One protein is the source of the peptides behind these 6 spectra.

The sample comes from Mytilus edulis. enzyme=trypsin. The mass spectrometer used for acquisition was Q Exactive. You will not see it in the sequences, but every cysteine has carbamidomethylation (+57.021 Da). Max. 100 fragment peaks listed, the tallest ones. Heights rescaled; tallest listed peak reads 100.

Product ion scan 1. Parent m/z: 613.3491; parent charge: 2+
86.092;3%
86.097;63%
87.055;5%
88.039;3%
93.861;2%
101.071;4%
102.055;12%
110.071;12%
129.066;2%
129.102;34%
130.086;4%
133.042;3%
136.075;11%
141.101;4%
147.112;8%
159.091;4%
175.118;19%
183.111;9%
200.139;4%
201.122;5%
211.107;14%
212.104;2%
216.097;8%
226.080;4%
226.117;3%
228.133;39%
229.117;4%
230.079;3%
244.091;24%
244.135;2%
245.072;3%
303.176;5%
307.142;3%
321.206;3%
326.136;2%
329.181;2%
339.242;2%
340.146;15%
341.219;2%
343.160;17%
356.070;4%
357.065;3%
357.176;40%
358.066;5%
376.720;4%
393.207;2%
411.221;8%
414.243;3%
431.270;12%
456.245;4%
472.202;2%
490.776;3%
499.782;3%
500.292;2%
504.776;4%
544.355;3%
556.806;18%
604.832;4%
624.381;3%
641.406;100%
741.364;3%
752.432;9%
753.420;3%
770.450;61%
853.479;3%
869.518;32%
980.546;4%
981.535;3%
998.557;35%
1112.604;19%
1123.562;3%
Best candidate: INEVEPIKQR
Estimated confidence: 0.99
Other contenders: none
Ions assigned: 86.097 is Imm-L/I; 87.055 is Imm-N; 101.071 is Imm-Q; 102.055 is Imm-E; 175.118 is y1+; 200.139 is a2+; 201.122 is internal EV-CO; 211.107 is b2-NH3+; 216.097 is internal NE-CO; 226.080 is internal NE-H2O; 228.133 is b2+; 229.117 is internal EV; 244.091 is internal NE; 303.176 is y2+; 321.206 is y5++; 329.181 is a3+; 340.146 is b3-NH3+; 343.160 is internal NEV; 357.176 is b3+; 376.720 is y6-H2O++; 414.243 is y3-NH3+; 431.270 is y3+; 456.245 is b4+; 472.202 is internal NEVE; 490.776 is y8-H2O++; 499.782 is y8++; 544.355 is y4+; 556.806 is y9++; 604.832 is precursor-NH3++; 624.381 is y5-NH3+; 641.406 is y5+; 752.432 is y6-H2O+; 753.420 is y6-NH3+; 770.450 is y6+; 869.518 is y7+; 980.546 is y8-H2O+; 981.535 is y8-NH3+; 998.557 is y8+; 1112.604 is y9+

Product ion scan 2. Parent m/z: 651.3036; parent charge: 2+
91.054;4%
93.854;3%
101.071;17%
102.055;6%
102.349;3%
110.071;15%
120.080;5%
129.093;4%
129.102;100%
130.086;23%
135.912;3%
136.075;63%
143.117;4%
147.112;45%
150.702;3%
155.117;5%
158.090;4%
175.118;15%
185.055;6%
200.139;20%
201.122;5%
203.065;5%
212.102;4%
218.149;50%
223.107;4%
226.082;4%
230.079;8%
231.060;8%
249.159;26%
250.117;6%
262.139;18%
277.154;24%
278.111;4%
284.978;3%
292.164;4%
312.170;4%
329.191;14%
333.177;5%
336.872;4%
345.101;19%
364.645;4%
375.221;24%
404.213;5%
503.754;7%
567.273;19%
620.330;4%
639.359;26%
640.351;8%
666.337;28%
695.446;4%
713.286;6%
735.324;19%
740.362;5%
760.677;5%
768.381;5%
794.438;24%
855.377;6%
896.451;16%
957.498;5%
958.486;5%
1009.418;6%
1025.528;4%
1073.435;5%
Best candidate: DDNYKVYADAK
Estimated confidence: 0.99
Other contenders: none
Ions assigned: 129.102 is y1-H2O+; 130.086 is y1-NH3+; 136.075 is Imm-Y; 147.112 is y1+; 200.139 is y2-H2O+; 201.122 is y2-NH3+; 203.065 is a2+; 218.149 is y2+; 231.060 is b2+; 250.117 is internal NY-CO; 278.111 is internal NY; 292.164 is internal YK; 333.177 is y3+; 345.101 is b3+; 404.213 is y4+; 567.273 is y5+; 666.337 is y6+; 735.324 is b6+; 794.438 is y7+; 957.498 is y8+

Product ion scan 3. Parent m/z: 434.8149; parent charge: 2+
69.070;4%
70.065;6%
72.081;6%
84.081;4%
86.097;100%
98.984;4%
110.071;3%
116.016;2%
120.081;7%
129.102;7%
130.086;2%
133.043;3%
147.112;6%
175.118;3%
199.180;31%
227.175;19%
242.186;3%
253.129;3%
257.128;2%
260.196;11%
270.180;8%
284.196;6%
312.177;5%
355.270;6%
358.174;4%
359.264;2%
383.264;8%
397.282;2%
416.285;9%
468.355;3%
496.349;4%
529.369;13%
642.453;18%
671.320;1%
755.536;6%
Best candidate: ILILGVLK
Estimated confidence: 0.99
Other contenders: none
Ions assigned: 72.081 is Imm-V; 84.081 is Imm-K-NH3; 86.097 is Imm-L/I; 129.102 is y1-H2O+; 130.086 is y1-NH3+; 147.112 is y1+; 199.180 is a2+; 227.175 is b2+; 242.186 is y2-H2O+; 260.196 is y2+; 270.180 is internal LGV; 284.196 is internal ILG; 359.264 is y3+; 383.264 is internal ILGV; 397.282 is internal LILG; 416.285 is y4+; 529.369 is y5+; 642.453 is y6+; 755.536 is y7+

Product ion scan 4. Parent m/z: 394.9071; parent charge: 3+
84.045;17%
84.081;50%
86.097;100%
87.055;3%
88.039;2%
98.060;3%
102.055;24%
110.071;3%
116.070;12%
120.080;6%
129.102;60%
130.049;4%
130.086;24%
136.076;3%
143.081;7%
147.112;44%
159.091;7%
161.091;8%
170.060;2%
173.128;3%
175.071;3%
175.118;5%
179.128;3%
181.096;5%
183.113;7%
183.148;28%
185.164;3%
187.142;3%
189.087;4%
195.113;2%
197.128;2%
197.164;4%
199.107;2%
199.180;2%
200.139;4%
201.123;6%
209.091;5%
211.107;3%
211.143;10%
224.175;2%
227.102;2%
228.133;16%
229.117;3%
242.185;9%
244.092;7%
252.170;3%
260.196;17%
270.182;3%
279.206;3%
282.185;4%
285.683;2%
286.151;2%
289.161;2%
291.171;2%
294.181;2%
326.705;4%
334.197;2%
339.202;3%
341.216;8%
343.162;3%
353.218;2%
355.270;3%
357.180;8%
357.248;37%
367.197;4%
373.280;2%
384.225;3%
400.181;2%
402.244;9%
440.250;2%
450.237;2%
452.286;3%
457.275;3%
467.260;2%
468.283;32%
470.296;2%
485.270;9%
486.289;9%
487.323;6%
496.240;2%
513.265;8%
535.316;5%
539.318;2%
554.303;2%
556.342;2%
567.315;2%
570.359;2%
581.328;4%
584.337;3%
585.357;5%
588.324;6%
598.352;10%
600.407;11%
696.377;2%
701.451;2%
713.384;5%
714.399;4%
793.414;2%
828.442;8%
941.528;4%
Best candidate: IKINEVEPIK
Estimated confidence: 0.99
Other contenders: none
Ions assigned: 84.045 is Imm-E-H2O; 84.081 is Imm-K-NH3; 86.097 is Imm-L/I; 87.055 is Imm-N; 102.055 is Imm-E; 129.102 is y1-H2O+; 130.086 is y1-NH3+; 147.112 is y1+; 179.128 is y3++; 224.175 is b2-H2O+; 242.185 is b2+; 260.196 is y2+; 343.162 is internal NEV; 355.270 is b3+; 357.248 is y3+; 452.286 is b4-NH3+; 468.283 is y4-H2O+; 485.270 is internal KINE; 486.289 is y4+; 535.316 is y9++; 570.359 is a5+; 581.328 is b5-NH3+; 585.357 is y5+; 598.352 is b5+; 714.399 is y6+; 828.442 is y7+; 941.528 is y8+

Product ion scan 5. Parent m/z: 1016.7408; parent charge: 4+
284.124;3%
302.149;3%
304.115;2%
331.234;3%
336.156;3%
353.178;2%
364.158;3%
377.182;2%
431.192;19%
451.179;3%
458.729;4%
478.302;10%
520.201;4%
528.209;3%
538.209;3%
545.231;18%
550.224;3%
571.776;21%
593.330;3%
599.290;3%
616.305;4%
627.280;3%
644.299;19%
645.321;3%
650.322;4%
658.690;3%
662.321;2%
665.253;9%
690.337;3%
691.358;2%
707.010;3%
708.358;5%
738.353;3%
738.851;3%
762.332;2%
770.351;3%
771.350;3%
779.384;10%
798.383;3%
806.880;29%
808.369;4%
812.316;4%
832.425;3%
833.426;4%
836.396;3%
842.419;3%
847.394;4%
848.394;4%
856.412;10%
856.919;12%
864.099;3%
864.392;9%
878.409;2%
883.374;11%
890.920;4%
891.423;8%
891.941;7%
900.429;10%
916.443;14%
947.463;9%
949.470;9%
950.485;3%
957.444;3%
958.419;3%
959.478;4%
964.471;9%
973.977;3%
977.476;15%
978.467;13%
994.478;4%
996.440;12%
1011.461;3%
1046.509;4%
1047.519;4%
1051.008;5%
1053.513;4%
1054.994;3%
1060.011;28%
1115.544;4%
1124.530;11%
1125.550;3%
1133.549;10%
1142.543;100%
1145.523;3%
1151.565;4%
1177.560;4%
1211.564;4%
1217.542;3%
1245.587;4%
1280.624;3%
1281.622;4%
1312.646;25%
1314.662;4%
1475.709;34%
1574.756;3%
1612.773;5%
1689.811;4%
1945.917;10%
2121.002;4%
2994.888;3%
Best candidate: SFTDSKPHGPSSVGLDVSFPGFENVYGIPEHADDFALK
Estimated confidence: 0.99
Other contenders: none
Ions assigned: 302.149 is internal FPG; 304.115 is internal TDS; 331.234 is y3+; 336.156 is b3+; 364.158 is internal PEH; 377.182 is internal NVY; 431.192 is internal PGFE; 451.179 is b4+; 458.729 is y8++; 478.302 is y4+; 520.201 is b5-H2O+; 538.209 is b5+; 545.231 is internal PGFEN; 550.224 is internal PEHAD; 571.776 is y10++; 593.330 is y5+; 644.299 is internal PGFENV; 665.253 is internal PEHADD; 690.337 is y6-H2O+; 707.010 is y19+++; 708.358 is y6+; 738.353 is y13++; 738.851 is y13++ iso1; 779.384 is y7+; 798.383 is b16-NH3++; 806.880 is b16++; 836.396 is y15-NH3++; 856.412 is b17++; 856.919 is b17++ iso1; 890.920 is b18-H2O++; 891.423 is b18-NH3++; 900.429 is b8+; 916.443 is y8+; 957.444 is b9+; 964.471 is b19-H2O++; 973.977 is y17-H2O++; 1051.008 is y19-H2O++; 1060.011 is y19++; 1115.544 is b22-NH3++; 1124.530 is y10-H2O+; 1133.549 is y20++; 1142.543 is y10+; 1245.587 is b24++; 1312.646 is y12+; 1475.709 is y13+; 1574.756 is y14+; 1612.773 is b16+; 1945.917 is b19+

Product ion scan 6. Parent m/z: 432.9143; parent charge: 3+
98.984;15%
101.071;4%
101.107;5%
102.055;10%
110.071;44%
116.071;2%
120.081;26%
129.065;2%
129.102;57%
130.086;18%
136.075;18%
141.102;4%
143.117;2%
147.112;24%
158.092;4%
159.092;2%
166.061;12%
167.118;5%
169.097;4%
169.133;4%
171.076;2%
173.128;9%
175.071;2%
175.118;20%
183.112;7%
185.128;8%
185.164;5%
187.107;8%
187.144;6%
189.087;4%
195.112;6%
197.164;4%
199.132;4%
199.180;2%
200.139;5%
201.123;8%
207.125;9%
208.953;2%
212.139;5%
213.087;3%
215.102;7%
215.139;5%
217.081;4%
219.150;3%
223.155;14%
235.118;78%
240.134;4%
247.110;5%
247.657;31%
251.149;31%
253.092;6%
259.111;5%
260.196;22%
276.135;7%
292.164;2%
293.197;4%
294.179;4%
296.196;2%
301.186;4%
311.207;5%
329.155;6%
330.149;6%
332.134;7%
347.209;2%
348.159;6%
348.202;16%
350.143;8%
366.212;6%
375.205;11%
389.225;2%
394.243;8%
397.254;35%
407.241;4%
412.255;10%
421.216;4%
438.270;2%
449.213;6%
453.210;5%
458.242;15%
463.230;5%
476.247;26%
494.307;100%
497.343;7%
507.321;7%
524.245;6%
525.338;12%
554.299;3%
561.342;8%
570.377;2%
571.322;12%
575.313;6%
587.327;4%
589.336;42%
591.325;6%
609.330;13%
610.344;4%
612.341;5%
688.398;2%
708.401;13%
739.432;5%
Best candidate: KM[Oxidation]VTIVDPHLK
Estimated confidence: 0.99
Other contenders: none
Ions assigned: 101.107 is a1+; 110.071 is Imm-H; 129.102 is y1-H2O+; 130.086 is y1-NH3+; 147.112 is y1+; 173.128 is internal VT-CO; 183.112 is internal VT-H2O; 187.107 is internal VD-CO; 187.144 is internal TI-CO; 199.132 is y3++; 201.123 is internal VT; 207.125 is internal PH-CO; 212.139 is b2-CH4SO+; 213.087 is internal DP; 215.102 is internal VD; 215.139 is internal TI; 223.155 is internal HL-CO; 235.118 is internal PH; 247.110 is internal M[Oxidation]V; 247.657 is y4++; 251.149 is internal HL; 259.111 is b2-NH3+; 260.196 is y2+; 276.135 is b2+; 311.207 is b3-CH4SO+; 330.149 is internal M[Oxidation]VT-H2O; 347.209 is a3+; 348.159 is internal M[Oxidation]VT; 348.202 is internal PHL; 350.143 is internal DPH; 375.205 is b3+; 397.254 is y3+; 412.255 is b4-CH4SO+; 449.213 is internal VDPH; 458.242 is b4-H2O+; 463.230 is internal DPHL; 476.247 is b4+; 494.307 is y4+; 525.338 is b5-CH4SO+; 561.342 is a5+; 571.322 is b5-H2O+; 589.336 is b5+; 591.325 is y5-H2O+; 609.330 is y5+; 688.398 is b6+; 708.401 is y6+; 739.432 is b7-CH4SO+

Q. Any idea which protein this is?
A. Glucosidase II subunit alpha (MEDL_10364, A0A8S3QER1).

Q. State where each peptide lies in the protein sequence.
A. IKINEVEPIK (94-103), INEVEPIKQR (96-105), SFTDSKPHGPSSVGLDVSFPGFENVYGIPEHADDFALK (207-244), KMVTIVDPHLK (433-443), DDNYKVYADAK (445-455), ILILGVLK (851-858).

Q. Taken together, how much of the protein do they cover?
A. 9% of the protein: 80 of 903 residues.